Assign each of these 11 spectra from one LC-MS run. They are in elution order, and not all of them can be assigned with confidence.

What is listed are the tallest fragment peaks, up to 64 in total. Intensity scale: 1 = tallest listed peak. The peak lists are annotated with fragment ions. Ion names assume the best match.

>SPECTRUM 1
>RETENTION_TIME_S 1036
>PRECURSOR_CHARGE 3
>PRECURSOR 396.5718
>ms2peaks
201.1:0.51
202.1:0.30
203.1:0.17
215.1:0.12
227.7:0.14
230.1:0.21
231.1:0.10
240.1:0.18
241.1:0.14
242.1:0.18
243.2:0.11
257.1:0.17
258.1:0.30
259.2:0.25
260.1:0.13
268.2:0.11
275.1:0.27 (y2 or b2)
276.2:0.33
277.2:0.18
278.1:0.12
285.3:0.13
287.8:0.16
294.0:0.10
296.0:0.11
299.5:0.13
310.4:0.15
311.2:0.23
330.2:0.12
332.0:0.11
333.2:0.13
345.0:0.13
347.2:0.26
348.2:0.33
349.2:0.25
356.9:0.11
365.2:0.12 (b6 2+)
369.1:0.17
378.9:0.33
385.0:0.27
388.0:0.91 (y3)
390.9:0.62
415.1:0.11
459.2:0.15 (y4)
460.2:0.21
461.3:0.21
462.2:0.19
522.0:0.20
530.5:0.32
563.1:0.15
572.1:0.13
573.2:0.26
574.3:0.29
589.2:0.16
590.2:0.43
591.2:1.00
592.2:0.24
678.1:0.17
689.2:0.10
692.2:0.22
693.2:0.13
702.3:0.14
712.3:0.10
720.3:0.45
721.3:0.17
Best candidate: (+42.01)-MTEIVIALKK
Confidence: very weak

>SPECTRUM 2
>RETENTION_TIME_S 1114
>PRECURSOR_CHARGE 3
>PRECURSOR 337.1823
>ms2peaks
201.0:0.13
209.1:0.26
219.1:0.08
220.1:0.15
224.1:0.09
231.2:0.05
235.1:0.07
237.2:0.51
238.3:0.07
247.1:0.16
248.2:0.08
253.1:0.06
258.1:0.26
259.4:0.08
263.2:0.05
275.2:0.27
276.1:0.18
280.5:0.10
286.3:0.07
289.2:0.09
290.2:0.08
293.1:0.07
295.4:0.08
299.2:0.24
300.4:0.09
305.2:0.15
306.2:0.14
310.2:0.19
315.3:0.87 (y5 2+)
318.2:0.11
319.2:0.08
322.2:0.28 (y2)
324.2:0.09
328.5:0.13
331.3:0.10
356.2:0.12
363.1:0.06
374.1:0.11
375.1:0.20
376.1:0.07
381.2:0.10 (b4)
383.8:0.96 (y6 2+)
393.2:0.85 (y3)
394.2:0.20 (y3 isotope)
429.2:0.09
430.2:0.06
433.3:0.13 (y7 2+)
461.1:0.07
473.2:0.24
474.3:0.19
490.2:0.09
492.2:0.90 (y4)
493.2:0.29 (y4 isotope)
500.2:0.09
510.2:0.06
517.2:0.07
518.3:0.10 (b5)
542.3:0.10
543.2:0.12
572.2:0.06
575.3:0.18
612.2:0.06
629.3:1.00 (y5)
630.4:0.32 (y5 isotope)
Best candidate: GSVHHVAFR
Confidence: very strong
Taxon: Bacillus subtilis
Order not shown by the fragments: G1-S2, F8-R9

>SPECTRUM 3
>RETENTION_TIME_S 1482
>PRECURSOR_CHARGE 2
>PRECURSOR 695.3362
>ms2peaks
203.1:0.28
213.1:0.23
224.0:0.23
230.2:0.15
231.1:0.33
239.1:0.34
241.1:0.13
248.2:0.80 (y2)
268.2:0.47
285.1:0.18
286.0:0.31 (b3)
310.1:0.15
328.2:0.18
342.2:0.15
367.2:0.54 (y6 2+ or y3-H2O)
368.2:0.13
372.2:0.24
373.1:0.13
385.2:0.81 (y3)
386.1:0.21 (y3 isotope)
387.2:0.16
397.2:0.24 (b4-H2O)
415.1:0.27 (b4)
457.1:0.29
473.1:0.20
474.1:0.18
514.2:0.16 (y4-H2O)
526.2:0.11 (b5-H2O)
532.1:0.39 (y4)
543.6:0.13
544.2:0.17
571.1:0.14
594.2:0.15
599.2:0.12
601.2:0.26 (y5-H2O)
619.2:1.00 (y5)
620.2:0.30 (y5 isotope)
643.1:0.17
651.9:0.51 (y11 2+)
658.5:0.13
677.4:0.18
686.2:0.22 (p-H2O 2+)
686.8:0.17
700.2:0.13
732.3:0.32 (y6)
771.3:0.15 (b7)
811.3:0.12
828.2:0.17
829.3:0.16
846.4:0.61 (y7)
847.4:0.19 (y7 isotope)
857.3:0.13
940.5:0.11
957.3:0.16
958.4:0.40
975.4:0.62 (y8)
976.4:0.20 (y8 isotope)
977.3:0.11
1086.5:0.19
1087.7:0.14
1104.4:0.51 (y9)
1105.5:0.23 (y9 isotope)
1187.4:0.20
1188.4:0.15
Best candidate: SPTEENISFHTK
Confidence: very strong
Taxon: Bacillus subtilis
Order not shown by the fragments: P2-T3, T11-K12

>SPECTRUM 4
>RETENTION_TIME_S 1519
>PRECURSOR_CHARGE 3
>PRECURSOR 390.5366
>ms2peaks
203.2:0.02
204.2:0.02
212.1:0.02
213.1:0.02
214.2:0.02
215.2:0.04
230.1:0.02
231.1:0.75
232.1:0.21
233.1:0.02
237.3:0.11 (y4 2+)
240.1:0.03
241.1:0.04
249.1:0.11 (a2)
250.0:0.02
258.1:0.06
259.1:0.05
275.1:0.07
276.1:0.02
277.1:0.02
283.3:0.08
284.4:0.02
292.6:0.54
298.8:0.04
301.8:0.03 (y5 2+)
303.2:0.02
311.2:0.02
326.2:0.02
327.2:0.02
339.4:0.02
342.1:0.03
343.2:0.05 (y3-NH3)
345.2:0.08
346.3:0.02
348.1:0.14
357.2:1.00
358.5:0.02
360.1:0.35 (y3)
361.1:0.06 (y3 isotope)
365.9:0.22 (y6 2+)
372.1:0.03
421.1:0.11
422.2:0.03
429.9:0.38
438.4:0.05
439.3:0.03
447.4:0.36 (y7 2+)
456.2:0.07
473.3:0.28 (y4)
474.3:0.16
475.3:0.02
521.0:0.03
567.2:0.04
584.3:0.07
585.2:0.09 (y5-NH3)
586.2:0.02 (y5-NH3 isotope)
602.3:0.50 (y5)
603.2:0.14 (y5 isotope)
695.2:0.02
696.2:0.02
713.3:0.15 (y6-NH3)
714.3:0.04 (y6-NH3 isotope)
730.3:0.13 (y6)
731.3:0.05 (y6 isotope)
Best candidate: EFYQEIGRK
Confidence: very strong
Taxon: Bacillus subtilis
Order not shown by the fragments: E1-F2, G7-K9

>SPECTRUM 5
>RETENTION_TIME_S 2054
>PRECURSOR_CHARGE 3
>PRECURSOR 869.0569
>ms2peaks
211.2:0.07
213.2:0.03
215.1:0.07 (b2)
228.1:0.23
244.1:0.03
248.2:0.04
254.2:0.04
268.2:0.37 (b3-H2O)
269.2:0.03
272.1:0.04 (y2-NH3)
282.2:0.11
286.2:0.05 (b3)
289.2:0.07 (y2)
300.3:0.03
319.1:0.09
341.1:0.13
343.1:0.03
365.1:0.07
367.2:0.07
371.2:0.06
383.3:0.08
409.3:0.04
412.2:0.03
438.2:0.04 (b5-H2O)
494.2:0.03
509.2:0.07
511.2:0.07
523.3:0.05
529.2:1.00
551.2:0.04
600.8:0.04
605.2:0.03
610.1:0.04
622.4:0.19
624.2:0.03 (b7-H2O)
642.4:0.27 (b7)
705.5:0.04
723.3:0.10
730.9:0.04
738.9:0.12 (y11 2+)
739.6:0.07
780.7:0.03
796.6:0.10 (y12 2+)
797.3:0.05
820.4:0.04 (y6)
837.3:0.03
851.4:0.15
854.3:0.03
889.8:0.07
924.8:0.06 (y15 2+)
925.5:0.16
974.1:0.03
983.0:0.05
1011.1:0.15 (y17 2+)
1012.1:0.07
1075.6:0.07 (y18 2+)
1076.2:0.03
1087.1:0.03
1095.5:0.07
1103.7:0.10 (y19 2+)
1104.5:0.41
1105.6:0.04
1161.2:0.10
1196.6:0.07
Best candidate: LTAIGEGDAADDFESHRESWENR
Confidence: very strong
Taxon: Bacillus subtilis
Order not shown by the fragments: L1-T2, A9-D11, F13-R17, E18-E21, N22-R23

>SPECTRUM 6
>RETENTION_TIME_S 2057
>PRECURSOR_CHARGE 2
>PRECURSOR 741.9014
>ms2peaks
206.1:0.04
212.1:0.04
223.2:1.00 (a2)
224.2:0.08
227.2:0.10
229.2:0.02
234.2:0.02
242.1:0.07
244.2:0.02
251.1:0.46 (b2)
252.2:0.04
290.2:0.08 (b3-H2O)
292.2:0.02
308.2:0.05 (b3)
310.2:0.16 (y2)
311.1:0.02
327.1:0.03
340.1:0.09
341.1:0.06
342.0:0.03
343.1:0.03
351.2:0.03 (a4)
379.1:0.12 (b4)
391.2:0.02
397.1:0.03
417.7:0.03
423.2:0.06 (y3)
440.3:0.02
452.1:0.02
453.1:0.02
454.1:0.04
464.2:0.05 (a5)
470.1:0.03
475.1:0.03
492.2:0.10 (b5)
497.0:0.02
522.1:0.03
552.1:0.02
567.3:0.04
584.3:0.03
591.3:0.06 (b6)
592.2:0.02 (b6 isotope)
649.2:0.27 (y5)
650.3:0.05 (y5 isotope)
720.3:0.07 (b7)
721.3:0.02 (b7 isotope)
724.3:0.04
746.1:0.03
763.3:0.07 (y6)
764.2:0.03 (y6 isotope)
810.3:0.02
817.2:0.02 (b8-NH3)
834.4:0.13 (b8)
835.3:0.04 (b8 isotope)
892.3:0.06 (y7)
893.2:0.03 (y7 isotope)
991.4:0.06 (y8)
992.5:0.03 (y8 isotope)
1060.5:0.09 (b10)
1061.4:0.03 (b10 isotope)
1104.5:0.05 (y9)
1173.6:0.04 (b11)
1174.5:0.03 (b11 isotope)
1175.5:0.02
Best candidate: HIGAIVENPELYK
Confidence: very strong
Taxon: Bacillus subtilis
Order not shown by the fragments: H1-I2, P9-E10, Y12-K13

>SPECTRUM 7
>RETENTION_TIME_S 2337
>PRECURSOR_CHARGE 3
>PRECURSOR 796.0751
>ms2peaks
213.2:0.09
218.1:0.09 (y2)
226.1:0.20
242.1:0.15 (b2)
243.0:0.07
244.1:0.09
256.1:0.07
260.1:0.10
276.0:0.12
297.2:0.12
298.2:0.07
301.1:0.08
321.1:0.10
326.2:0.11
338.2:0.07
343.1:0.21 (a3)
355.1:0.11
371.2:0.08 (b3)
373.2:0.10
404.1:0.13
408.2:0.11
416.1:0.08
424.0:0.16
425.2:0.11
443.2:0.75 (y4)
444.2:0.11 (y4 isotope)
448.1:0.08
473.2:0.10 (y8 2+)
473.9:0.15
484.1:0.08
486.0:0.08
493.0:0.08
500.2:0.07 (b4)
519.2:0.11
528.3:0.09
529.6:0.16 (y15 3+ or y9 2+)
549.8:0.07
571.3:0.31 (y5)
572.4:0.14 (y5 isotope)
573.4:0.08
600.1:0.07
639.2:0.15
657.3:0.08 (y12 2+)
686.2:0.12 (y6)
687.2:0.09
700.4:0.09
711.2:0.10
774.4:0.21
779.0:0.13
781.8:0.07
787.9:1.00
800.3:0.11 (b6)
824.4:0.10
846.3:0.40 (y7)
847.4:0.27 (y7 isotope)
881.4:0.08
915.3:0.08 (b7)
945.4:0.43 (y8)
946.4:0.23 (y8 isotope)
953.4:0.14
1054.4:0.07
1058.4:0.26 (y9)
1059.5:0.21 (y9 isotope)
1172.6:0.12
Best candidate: LKEENWDASAALLVC(+57.02)DKPQAK
Confidence: very strong
Taxon: Bacillus subtilis
Order not shown by the fragments: L1-K2, N5-W6, A8-S9, A10-L12, P18-Q19, A20-K21

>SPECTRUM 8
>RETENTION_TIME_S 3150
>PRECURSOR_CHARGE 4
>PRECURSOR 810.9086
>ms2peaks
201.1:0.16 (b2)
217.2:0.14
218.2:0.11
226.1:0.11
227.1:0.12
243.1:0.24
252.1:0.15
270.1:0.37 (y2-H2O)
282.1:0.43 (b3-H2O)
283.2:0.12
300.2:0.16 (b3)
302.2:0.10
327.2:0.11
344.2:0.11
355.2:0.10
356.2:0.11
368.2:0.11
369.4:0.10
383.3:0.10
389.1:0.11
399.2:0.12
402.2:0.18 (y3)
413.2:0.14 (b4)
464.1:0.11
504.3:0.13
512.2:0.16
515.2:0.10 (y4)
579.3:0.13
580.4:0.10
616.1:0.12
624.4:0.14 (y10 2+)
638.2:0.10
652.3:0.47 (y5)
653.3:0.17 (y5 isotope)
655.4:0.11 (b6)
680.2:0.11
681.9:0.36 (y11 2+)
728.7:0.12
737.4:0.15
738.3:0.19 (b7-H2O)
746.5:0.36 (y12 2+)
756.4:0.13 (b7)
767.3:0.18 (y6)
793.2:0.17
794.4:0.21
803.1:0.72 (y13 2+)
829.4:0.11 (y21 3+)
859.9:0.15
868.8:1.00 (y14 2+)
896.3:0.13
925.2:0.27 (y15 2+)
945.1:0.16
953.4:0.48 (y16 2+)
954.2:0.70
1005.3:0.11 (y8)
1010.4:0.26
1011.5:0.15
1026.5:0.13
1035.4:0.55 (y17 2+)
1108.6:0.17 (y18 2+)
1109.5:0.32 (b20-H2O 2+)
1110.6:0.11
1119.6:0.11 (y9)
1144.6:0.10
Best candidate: VTVLNQTPTAFYGLMLEDQNHTDHLNIR
Confidence: very strong
Taxon: Bacillus subtilis
Order not shown by the fragments: V1-T2, N5-Q6, P8-A10, H21-T22, N26-R28

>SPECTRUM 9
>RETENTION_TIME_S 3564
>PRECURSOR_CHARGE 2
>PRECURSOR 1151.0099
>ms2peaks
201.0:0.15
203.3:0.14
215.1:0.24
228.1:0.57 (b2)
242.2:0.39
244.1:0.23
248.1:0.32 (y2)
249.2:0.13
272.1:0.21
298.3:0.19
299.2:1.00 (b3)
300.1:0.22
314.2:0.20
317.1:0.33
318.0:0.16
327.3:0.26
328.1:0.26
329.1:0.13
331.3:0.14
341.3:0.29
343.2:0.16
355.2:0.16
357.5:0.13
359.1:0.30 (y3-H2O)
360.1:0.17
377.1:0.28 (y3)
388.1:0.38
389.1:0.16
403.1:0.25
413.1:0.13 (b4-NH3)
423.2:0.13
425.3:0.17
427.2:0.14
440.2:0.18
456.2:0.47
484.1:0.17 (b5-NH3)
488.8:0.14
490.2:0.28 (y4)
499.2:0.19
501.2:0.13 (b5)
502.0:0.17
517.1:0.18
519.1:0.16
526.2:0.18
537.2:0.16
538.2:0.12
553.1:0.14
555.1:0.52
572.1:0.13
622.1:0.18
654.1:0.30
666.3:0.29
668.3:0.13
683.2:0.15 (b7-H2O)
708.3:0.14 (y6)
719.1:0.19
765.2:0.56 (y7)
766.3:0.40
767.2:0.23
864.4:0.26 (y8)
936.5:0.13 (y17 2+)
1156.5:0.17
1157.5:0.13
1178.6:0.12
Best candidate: INAMAEAC(+57.02)GVEC(+57.02)MVGSMIETK
Confidence: very strong
Taxon: Bacillus subtilis
Order not shown by the fragments: I1-N2, E6-M13, S16-M17, T20-K21

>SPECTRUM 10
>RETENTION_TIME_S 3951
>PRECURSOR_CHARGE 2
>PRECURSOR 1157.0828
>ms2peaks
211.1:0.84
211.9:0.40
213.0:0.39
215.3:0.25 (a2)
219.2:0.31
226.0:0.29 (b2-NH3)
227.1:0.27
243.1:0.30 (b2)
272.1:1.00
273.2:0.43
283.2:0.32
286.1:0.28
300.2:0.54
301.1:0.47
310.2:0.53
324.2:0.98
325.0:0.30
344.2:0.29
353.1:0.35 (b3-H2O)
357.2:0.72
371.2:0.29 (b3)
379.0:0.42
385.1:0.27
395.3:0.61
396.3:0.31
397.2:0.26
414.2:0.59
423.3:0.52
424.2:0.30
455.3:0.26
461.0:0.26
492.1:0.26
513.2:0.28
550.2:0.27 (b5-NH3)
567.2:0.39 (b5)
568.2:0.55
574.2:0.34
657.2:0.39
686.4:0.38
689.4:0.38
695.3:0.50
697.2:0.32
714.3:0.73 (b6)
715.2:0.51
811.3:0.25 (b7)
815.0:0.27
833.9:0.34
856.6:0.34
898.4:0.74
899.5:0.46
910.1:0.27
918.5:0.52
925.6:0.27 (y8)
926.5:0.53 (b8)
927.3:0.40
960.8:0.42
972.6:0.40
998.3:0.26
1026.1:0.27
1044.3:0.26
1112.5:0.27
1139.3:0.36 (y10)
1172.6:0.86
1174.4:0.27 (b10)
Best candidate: KNQPVFPDTFLTYNWLVSGS
Confidence: strong
Taxon: Bacillus subtilis
Order not shown by the fragments: K1-N2, P4-V5, T9-F10, L11-T12, Y13-S20

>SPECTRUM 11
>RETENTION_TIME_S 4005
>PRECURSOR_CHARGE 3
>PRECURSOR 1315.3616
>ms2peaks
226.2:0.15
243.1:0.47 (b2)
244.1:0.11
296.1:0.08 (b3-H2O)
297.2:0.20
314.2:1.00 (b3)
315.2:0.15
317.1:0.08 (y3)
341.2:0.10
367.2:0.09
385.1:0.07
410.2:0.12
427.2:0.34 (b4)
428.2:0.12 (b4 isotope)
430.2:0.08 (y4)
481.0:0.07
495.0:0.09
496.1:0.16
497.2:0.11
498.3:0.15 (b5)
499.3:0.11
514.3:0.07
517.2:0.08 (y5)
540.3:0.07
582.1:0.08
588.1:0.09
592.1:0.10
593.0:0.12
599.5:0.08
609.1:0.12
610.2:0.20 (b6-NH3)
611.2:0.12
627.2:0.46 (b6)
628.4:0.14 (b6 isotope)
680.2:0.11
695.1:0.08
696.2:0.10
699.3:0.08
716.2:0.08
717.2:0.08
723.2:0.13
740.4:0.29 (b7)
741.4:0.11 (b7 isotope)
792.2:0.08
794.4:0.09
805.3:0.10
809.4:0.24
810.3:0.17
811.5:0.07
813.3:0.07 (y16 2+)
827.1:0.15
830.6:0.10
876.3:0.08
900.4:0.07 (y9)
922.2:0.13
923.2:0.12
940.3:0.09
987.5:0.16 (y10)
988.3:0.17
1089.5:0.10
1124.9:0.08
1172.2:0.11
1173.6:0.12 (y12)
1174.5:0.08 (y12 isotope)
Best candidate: NQALAELSLPAGVTHTLNEFVLHPSMADSALQASIGLK
Confidence: strong
Taxon: Bacillus subtilis
Order not shown by the fragments: N1-Q2, S8-L22, H23-M26, A27-D28, A30-A33, G36-K38

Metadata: This sample is of Bacillus subtilis subsp. subtilis NCIB 3610 = ATCC 6051 = DSM 10 origin. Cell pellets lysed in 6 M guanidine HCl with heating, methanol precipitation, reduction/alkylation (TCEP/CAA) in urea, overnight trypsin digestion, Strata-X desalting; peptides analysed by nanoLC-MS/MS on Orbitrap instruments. Sample details: strain: NCIB 3610; material: pellicle biofilm cells; time: 28 h. Protein cleavage by trypsin. Spectra were acquired by HCD fragmentation. The fragment scans are low resolution (about ±0.5 m/z).